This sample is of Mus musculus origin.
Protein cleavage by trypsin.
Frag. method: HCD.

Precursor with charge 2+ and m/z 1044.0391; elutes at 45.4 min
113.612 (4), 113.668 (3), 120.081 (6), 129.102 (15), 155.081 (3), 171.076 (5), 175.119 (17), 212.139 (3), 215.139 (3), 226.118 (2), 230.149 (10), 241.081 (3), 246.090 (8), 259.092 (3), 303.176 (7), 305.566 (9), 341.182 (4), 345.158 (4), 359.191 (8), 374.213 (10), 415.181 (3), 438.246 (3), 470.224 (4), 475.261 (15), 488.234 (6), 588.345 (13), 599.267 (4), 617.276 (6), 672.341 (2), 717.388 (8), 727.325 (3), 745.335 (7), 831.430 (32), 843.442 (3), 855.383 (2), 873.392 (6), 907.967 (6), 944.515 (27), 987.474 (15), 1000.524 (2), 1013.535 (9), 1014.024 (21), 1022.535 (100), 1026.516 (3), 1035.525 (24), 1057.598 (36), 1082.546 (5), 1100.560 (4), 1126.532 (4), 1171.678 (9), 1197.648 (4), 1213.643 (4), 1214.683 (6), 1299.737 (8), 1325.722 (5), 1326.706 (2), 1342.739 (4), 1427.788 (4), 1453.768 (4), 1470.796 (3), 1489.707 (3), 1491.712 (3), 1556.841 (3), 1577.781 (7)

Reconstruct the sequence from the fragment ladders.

Given a precursor m/z of 1044.0391 and a charge of 2+, the neutral mass equals 2086.064 Da.

y ladder, starting at 19.018 for water plus a proton, read from the C-terminus:
y1 175.119: +156.101 = R
y2 303.176: +128.057 = Q
y3 374.213: +71.037 = A
y4 475.261: +101.048 = T
y5 588.345: +113.084 = L/I
y6 717.388: +129.043 = E
y7 831.430: +114.042 = N
y8 944.515: +113.085 = L/I
y9 1057.598: +113.083 = L/I
y10 1214.683: +157.085 = R(+0.98)
y11 1342.739: +128.056 = Q
y12 1470.796: +128.057 = Q
Last y -> MH+ (whole peptide): 616.27 = an unassigned stretch

b ions read from the N-terminal end; the starting point is a proton (1.007):
b2 230.149: +229.142 = a mass that would fit K + T
b3 359.191: +129.042 = E
b4 488.234: +129.043 = E
b5 617.276: +129.042 = E
b6 745.335: +128.059 = Q
b7 873.392: +128.057 = Q

Result: <229.142>EEEQQR[Deamidated]LLNELTAQR, incomplete where a mass is shown. Any L could be I.

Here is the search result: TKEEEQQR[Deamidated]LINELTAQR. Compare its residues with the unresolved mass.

TK weighs 229.143, for the gap of 229.142.
Total: 2086.065 Da calculated, 2086.064 Da from the precursor.

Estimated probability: 90%
Ions assigned: 1057.598 is y9, 831.430 is y7, 944.515 is y8, 1035.525 is p-NH3^2+, 175.119 is y1, 475.261 is y4, 588.345 is y5, 230.149 is b2, 374.213 is y3, 359.191 is b3, 717.388 is y6, 745.335 is b6, 303.176 is y2, 1214.683 is y10, 617.276 is b5, 873.392 is b7, 488.234 is b4, 1325.722 is y11-NH3, 1197.648 is y10-NH3, 341.182 is b3-H2O, 1342.739 is y11, 1453.768 is y12-NH3, 599.267 is b5-H2O, 1126.532 is b9-NH3, 470.224 is b4-H2O, 259.092 is internal-EE, 212.139 is b2-H2O, 1470.796 is y12, 241.081 is internal-EE-H2O, 727.325 is b6-H2O, 215.139 is internal-LT, 855.383 is b7-H2O